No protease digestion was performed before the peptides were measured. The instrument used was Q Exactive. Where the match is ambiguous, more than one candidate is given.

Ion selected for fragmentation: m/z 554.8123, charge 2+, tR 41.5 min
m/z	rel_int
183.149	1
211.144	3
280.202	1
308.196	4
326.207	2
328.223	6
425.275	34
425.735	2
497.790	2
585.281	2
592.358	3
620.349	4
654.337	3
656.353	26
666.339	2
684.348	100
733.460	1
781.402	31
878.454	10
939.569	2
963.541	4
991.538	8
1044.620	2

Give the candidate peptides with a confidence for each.
M[Oxidation]PRPSVPPLV, probability 99%

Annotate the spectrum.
[(328.223, "y3"), (425.275, "y4"), (585.281, "b5"), (684.348, "b6"), (781.402, "b7"), (878.454, "b8"), (991.538, "b9"), (620.349, "b6-CH4SO"), (666.339, "b6-H2O"), (656.353, "a6"), (963.541, "a9"), (183.149, "internal-PL-CO"), (211.144, "internal-PL"), (308.196, "internal-PPL")]

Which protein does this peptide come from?
Nucleoporin NDC1 (NDC1, Q9BTX1), residues 420 to 429.